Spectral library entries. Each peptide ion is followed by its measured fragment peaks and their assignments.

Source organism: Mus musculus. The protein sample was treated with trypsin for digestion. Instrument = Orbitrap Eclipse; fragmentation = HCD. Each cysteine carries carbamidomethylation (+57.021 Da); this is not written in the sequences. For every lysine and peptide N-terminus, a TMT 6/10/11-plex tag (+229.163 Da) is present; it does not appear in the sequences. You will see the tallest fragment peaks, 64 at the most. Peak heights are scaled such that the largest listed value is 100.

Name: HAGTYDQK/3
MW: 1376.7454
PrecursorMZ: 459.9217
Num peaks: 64
110.071 5 Imm-H
113.071 3
119.049 6
133.061 3
136.076 98 Imm-Y
157.126 3
170.121 17
173.149 9
175.156 4
176.160 8
184.118 16 b1++
186.153 4
188.160 5
202.086 5
205.639 3
219.113 3
219.637 17 b2++
229.167 3
230.170 100 intact tag
233.092 3
237.123 9
243.665 4
244.157 4 y2-NH3++
247.197 4
248.147 23 b3++
248.180 5
271.660 4
275.668 12
276.134 3
276.658 3
279.097 3 int. YD
284.674 6
289.666 27 b4-H2O++
298.671 4 b4++
313.244 4
331.254 3
339.234 22 a1
357.200 7
367.229 96 b1
376.275 62 y1
386.260 4
400.275 4
410.271 6 a2
438.266 28 b2
486.323 5 y2-H2O
487.307 41 y2-NH3
495.287 42 b3
504.334 37 y2
520.329 7
524.314 3
552.309 11
562.339 3
568.340 18 a4
578.324 20 b4-H2O
596.335 20 b4
601.350 4 y3-H2O
602.334 3 y3-NH3
619.361 27 y3
690.434 3
761.469 10
764.424 3
764.480 10
782.423 3 y4
874.424 2 b6
ID confidence: 99%

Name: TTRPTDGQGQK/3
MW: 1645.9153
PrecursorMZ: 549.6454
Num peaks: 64
110.071 14
171.113 9
173.149 7
176.159 6
181.576 7
186.153 6
188.159 9
221.160 5
230.170 100 intact tag
241.129 8
247.196 6
248.180 14
294.687 12 b3++
296.124 7 int. PTD-H2O
303.223 7 a1
314.134 9 int. PTD
331.218 16 b1
371.226 5
376.275 51 y1
388.239 6
415.258 23
429.237 8
432.265 12 b2
449.292 10
451.250 62 b6++
487.307 10 y2-NH3
504.334 13 y2
527.313 6
529.793 8
534.970 11
543.345 14 y3-H2O
543.791 6 b8++
543.971 7 prec-NH3+++
546.344 14
561.355 48 y3
571.339 66 b3-NH3
588.366 7 b3
622.332 9
636.330 6 b10++
645.335 22
672.386 9 y4-NH3
709.382 11
724.392 6
729.407 6 y5-NH3
736.392 9
736.890 14
743.367 10
744.366 13
744.901 25
745.401 46
746.435 36 y5
746.906 38
769.439 8 b5-NH3
861.461 9 y6
884.466 18 b6-NH3
901.492 17 b6
941.487 8 b7-NH3
1059.561 19 y8
1143.592 6 b9
1289.660 6
1330.666 12
1332.664 16
1336.687 13
1338.680 13
ID confidence: 99%